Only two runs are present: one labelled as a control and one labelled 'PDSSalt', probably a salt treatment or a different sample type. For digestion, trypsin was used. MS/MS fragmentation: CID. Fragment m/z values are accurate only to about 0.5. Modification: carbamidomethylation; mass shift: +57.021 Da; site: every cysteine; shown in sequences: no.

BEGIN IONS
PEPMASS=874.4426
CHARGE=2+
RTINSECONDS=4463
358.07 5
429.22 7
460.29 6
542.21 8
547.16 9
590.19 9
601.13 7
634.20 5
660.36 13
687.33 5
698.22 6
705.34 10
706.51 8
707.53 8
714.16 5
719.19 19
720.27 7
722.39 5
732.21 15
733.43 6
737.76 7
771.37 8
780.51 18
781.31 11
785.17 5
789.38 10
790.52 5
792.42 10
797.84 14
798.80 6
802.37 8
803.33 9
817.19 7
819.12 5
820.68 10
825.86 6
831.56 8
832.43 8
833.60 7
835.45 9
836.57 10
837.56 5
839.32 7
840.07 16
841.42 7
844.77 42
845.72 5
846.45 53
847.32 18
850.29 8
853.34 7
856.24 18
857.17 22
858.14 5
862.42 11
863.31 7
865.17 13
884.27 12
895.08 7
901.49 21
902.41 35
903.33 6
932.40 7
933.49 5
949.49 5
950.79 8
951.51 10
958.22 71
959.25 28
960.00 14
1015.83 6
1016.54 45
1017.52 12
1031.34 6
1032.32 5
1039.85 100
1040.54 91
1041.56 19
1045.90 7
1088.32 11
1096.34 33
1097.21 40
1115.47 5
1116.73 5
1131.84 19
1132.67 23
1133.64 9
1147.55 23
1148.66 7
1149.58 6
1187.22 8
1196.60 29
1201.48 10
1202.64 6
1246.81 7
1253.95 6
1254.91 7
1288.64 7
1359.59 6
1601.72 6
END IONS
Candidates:
* SGVEEVMGLGELSALEK (almost certain)
Theoretical neutral mass: 1746.8710 Da
Precursor mass error: -0.2 ppm
Matched intensity: 25%
Bonds covered: 10 of 16
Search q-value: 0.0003
Measured neutral mass: 1746.871 Da
Residues the ladder does not order: S1-G2, V3-E5, G8-L9, G10-E11, L15-E16
Peak identities: y4 460.29; y5 547.16; b6 601.13; y6 660.36; b7-18 714.16; b7 732.21; b8-18 or y7-18 771.37; y7 or b8 789.38; y15^2 802.37; y8 846.45; y8+i 847.32; b9-18 884.27; b9 902.41; b9+i 903.33; y10 1016.54; y10+i 1017.52; b11 1088.32; y11 1147.55; y11+i 1148.66; b12 1201.48; b12+i 1202.64; y12 1246.81; b13 1288.64; b14 1359.59; b16 1601.72